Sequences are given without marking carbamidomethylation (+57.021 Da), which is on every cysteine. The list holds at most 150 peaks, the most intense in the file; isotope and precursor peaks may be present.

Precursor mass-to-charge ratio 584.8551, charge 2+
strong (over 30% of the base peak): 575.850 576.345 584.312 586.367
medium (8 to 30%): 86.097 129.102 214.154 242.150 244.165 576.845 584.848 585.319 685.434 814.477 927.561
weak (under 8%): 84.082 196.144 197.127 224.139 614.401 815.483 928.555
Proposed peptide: QLIEATRLPK, almost certain, 99%
Modified residues: none; Formula: C52H93N15O15; Error: -1.6 ppm; Bonds covered: 5 of 9; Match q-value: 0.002; Protein's organism: Pseudomonas putida; Measured neutral mass: 1167.696 Da; Order not fixed by the main ion series: Q1-L2, T6-L8, P9-K10
Peak assignments: {"84.08": "imm K-NH3", "86.10": "imm L/I", "129.10": "y1-H2O", "214.15": "a2", "224.14": "b2-H2O", "242.15": "b2", "244.17": "y2", "575.85": "prec-H2O²⁺", "576.35": "prec-NH3²⁺", "576.85": "prec-NH3²⁺ 13C", "614.40": "y5", "685.43": "y6", "814.48": "y7", "815.48": "y7 13C", "927.56": "y8"}

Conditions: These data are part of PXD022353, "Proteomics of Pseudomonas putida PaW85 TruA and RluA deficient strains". Organism(s): Pseudomonas putida KT2440. Conditions of this sample: strain: PaW85 (KT2440 isogenic); material: whole cells; genotype: truA deletion; medium: M9 glucose + casamino acids; time: mid-log phase. The digestion used trypsin. Tandem mass spectra were obtained on LTQ Orbitrap XL.